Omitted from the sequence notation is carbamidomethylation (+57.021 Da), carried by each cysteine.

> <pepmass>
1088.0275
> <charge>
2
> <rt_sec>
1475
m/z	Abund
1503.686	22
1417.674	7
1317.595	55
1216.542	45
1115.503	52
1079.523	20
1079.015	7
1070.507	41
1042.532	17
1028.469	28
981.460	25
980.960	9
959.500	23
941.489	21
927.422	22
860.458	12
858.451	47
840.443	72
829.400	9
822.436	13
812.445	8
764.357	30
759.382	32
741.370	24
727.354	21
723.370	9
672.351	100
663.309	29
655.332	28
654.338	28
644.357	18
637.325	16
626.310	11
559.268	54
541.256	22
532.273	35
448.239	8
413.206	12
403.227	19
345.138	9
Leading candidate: TLSEQLSVTTSTYTMEVER [99%]
Modifications: none
Elemental formula: C91H151N23O36S
Monoisotopic mass: 2174.0413 Da
Error: -0.4 ppm
Intensity explained: 83%
Cleavages seen: 13 of 18
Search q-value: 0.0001
Protein: Unconventional myosin-Vb (MYO5B, Q9ULV0)
Position in protein: 943-961
Stretches of unproven order: T1-L2, S3-Q5, V17-R19
Peak identities: 345.138 (SEQ internal), 403.227 (y3), 413.206 (b4-H2O), 532.273 (y4), 541.256 (b5-H2O), 559.268 (b5), 644.357 (a6), 654.338 (b6-H2O), 655.332 (b6-NH3), 663.309 (y5), 672.351 (b6), 741.370 (b7-H2O), 759.382 (b7), 764.357 (y6), 840.443 (b8-H2O), 858.451 (b8), 927.422 (y7), 941.489 (b9-H2O), 959.500 (b9), 980.960 (y17^2), 1028.469 (y8), 1042.532 (b10-H2O), 1079.015 (p-H2O^2), 1079.523 (p-NH3^2), 1115.503 (y9), 1216.542 (y10), 1317.595 (y11), 1503.686 (y13)

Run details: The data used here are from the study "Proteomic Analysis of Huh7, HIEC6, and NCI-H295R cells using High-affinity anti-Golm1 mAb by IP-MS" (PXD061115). Organism of origin: Homo sapiens. Recorded for this sample: strain: NCI-H295R; treatment: control IgG pull-down; extract: immunoprecipitation. Protein cleavage by trypsin. Instrument of acquisition: Bruker Daltonics timsTOF series.